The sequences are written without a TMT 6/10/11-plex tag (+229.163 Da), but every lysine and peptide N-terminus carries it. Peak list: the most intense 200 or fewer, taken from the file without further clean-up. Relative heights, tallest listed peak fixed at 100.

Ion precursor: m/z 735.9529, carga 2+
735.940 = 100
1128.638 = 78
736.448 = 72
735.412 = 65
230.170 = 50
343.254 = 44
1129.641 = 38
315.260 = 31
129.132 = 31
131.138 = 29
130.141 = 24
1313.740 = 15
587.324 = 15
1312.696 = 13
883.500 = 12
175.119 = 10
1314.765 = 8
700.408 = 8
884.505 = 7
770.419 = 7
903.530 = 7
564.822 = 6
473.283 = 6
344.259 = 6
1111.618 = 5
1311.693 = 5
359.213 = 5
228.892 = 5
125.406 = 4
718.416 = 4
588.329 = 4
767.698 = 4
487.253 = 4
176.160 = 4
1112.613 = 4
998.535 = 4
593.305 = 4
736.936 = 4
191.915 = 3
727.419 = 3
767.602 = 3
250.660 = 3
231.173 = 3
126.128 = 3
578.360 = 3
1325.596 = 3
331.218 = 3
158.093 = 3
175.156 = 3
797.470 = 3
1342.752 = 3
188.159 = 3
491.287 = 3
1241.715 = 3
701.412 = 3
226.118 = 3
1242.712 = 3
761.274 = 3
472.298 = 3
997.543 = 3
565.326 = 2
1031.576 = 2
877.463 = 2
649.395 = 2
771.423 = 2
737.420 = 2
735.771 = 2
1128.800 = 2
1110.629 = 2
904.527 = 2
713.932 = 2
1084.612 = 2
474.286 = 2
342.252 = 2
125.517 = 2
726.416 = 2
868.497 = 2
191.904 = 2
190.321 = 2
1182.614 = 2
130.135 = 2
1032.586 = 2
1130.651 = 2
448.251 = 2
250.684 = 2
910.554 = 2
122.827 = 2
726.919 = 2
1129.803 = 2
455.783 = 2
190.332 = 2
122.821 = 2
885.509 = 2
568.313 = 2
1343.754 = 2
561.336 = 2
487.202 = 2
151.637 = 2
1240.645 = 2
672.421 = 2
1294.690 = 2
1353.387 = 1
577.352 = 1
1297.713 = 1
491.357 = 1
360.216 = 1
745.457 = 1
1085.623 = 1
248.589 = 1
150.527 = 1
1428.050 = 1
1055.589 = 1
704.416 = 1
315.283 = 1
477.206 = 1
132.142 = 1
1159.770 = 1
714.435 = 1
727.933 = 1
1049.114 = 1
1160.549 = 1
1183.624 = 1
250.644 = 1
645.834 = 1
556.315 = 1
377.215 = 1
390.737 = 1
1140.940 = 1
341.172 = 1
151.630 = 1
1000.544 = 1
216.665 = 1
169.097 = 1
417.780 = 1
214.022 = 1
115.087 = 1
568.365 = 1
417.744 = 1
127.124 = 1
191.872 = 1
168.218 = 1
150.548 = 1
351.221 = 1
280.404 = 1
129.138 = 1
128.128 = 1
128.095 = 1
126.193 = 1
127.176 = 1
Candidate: IPQGTAILATTR
Estimated confidence: 90%
Modified residues: only the fixed ones
Elemental formula: C62[13C]4H116N17[15N]O19
Monoisotopic mass: 1469.8769 Da
Precursor mass error: +9.8 ppm
Backbone bonds with an ion: 9 of 11
Protein: N5-carboxyaminoimidazole ribonucleotide synthase (purK, A0A7Y7QFH0)
Species: Lacticaseibacillus rhamnosus
Measured neutral mass: 1469.891 Da
Order not shown by the fragments: G4-T5
Assigned peaks:
1128.638: y11
230.170: whole tag
343.254: b1
1129.641: y11 M+1
315.260: a1
129.132: tag reporter
131.138: tag reporter
130.141: tag reporter
175.119: y1
903.530: y9
564.822: y11^2+
344.259: b1 M+1
1111.618: y11-NH3
1112.613: y11-NH3 M+1
231.173: whole tag M+1
126.128: tag reporter
158.093: y1-NH3
797.470: b6
226.118: internal PQ
565.326: y11^2+ M+1
1031.576: y10
1110.629: y11-H2O
904.527: y9 M+1
130.135: tag reporter
1032.586: y10 M+1
1130.651: y11 M+2
448.251: y4
910.554: b7
568.313: internal PQGTAI
561.336: y5
745.457: y7
132.142: tag reporter M+1
377.215: y3
568.365: b3
127.124: tag reporter
129.138: tag reporter
128.128: tag reporter
Looks chimeric with: ELDLPAEGAGIR [z=2] - b2 472.298, y5 473.283, b3 587.324, b4 700.408, y8 770.419, b6 868.497, y9 883.500, b7 997.543, b10 1182.614

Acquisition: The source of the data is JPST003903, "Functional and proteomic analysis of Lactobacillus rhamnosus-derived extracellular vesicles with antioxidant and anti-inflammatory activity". Organism(s): Lacticaseibacillus rhamnosus. Sample details: strain: BS-Pro-8 (KCTC 15876BP); material: bacterial vesicles (extracellular vesicles and cell-derived vesicles, pooled); method: TMT 6-plex, nano-LC C18, Orbitrap Exploris 480; tmt channels: extracellular vesicles and cell-derived vesicles. Proteins were cut into peptides with trypsin. Note that fragmentation was by HCD.